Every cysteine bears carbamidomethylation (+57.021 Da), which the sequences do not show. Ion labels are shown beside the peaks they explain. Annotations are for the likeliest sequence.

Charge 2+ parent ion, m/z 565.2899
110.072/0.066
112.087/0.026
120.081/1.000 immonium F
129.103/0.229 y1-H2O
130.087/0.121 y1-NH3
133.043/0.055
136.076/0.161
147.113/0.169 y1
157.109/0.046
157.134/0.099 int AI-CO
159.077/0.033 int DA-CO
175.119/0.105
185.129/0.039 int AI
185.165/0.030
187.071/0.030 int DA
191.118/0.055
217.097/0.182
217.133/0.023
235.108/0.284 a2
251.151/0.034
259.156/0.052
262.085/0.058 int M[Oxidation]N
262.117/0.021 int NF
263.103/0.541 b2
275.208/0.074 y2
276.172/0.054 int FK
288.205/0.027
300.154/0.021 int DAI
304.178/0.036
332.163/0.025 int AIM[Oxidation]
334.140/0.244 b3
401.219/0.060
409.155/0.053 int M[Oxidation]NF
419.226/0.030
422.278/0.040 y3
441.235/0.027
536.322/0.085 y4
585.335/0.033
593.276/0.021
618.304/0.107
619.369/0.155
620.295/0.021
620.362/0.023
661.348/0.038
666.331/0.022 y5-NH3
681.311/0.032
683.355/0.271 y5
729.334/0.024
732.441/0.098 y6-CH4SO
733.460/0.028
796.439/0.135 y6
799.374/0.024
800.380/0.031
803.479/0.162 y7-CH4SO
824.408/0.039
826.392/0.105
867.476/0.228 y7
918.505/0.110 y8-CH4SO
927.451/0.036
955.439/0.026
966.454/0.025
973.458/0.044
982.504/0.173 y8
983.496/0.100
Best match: FDAIM[Oxidation]NFKK [high, 99%]
PTMs: oxidation on M5
Chemical formula: C52H80N12O14S
Theoretical neutral mass: 1128.5638 Da
Intensity explained: 70%
Measured neutral mass: 1128.565 Da
Order taken from the database: none

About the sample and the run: The sample material stems from Homo sapiens. The sample: strain: HEK293T; material: cells; method: Q Exactive, data-dependent MS/MS. Spectra were acquired by HCD fragmentation.